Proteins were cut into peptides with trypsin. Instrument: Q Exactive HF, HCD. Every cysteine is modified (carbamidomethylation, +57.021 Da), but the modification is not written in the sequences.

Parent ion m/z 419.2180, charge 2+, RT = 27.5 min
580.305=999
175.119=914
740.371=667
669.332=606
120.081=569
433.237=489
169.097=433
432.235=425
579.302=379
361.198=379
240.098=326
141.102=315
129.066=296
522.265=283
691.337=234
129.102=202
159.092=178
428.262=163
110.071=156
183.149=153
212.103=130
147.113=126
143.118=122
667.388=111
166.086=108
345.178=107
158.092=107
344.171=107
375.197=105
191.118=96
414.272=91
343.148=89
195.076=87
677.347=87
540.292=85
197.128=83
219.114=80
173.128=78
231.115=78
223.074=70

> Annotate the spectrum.
y1 175.119 | y3 375.197 | y4 522.265 | y5 669.332 | y6 740.371 | b2 169.097 | y1-NH3 158.092 | a2 141.102 | imm(F) 120.081

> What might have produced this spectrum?
PAFFAER, probability 0.90

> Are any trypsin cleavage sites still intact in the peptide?
Count: 0.

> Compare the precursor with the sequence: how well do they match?
Theory gives m/z 419.2163; the error is then +4.0 ppm.

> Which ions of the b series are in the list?
b2.